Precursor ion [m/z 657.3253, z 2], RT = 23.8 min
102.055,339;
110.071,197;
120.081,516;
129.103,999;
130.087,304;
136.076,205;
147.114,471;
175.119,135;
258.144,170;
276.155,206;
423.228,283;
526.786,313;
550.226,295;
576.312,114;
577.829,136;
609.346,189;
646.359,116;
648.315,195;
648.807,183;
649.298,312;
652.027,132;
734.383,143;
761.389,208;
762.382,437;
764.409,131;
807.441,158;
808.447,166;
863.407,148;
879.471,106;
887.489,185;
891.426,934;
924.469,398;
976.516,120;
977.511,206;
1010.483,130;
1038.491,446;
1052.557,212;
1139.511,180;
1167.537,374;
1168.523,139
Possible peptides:
* RYDDVLEFEK | 99%
Mods: none
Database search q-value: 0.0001
Measured neutral mass: 1312.636 Da
Residues whose order the peaks leave open: R1-D4
Labelled peaks: 129.103 [y(1)-H2O], 891.426 [b(7)], 120.081 [imm(F)], 147.114 [y(1)], 1038.491 [b(8)], 762.382 [b(6)], 1167.537 [b(9)], 102.055 [imm(E)], 649.298 [b(5)], 130.087 [y(1)-NH3], 550.226 [b(4)], 423.228 [y(3)], 276.155 [y(2)], 136.076 [imm(Y)], 648.315 [precursor-H2O^2+], 648.807 [precursor-NH3^2+], 258.144 [y(2)-H2O], 734.383 [a(6)]

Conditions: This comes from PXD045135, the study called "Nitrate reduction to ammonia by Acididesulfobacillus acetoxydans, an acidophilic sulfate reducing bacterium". The sample was prepared from Acididesulfobacillus acetoxydans. Sample details: strain: DSM 29876; material: cells; medium: anoxic basal medium with glycerol and yeast extract; time: mid-exponential phase; treatment: sulfate as electron acceptor (20 mM sulfate). The protease used was trypsin. MS/MS on Orbitrap Exploris 480, fragmentation by HCD.